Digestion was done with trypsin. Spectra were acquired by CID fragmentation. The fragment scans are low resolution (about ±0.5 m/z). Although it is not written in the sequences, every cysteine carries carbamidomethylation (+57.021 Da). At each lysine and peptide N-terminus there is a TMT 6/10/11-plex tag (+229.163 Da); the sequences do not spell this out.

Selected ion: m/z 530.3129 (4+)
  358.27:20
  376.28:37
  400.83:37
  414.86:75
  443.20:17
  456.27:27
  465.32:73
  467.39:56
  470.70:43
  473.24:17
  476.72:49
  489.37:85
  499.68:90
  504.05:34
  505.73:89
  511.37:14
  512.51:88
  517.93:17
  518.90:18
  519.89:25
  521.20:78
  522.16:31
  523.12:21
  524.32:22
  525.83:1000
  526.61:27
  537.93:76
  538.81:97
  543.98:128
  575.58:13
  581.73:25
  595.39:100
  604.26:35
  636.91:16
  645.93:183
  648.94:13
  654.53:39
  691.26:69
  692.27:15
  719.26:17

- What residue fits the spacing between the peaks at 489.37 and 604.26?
  The gap equals 114.89 and corresponds to aspartate (D), which has a residue mass of 115.03.

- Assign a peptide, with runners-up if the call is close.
  #1 WAGFHTIKDDLK (0.99)

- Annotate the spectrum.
  y1	376.28
y2	489.37
y3	604.26
y6++	595.39
y7++	645.93
b4	691.26
b6++	465.32
b9+++	505.73
y5++ or y10-H2O+++	538.81
b10+++ or b3	543.98
b4 isotope	692.27

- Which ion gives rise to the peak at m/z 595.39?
  The m/z 595.39 peak is y6++, meaning the last 6 residues (IKDDLK), charge 2+.

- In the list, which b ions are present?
  b4, b6 and b9.

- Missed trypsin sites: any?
  1 skipped, after K8.

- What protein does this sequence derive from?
  SURP and G-patch domain-containing protein 2 (Sugp2, Q8CH09), residues 325 to 336.